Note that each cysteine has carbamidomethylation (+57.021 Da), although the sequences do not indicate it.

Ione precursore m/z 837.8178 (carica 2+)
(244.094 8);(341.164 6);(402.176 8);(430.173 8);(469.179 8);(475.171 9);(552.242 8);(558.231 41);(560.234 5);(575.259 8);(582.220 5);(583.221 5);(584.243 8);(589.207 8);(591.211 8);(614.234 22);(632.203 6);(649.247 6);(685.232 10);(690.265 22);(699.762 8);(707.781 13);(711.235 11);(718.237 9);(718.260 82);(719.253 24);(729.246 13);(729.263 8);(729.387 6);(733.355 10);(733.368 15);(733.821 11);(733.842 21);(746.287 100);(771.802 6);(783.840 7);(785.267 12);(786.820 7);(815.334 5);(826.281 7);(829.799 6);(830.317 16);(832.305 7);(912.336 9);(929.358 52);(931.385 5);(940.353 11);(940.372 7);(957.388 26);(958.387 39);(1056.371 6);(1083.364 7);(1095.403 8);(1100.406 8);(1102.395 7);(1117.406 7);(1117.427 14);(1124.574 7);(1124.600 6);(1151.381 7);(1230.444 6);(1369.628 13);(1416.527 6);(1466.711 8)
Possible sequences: {"AGDWQCPNPGCGNQN": "90%"}
Calculated mass: 1673.6311 Da
Backbone bonds with an ion: 6 of 14
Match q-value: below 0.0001
From protein: RNA-binding protein EWS (EWSR1, Q01844)
Location: 519-533
Observed mass: 1673.621 Da
Specificity: one end was not made by the enzyme
Order not fixed by the main ion series: A1-D3, P7-N8, G10-N15
Peaks accounted for: 244.09: b3 | 402.18: a4 | 430.17: b4 | 558.23: b5 | 614.23: internal-PGCGNQ | 632.20: y6-NH3 | 649.25: y6 | 690.27: a6 | 718.26: b6 | 729.26: y7-NH3 | 746.29: y7 | 912.34: b8-NH3 | 929.36: b8 | 940.35: y9-NH3 | 957.39: y9 | 1100.41: y10-NH3 | 1117.41: y10

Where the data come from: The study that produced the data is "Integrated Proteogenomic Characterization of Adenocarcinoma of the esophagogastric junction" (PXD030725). Origin (species): Homo sapiens. Proteomic and phosphoproteomic profiling of esophagogastric junction adenocarcinoma tumors and paired normal adjacent tissues from patients. The design supports tumor versus normal adjacent tissue comparisons and comparison of proteomic subtypes among tumors. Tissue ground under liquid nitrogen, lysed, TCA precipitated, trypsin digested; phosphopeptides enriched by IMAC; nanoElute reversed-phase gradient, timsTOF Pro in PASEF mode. Sample details: material: esophagogastric junction tissue. Digestion protease: trypsin.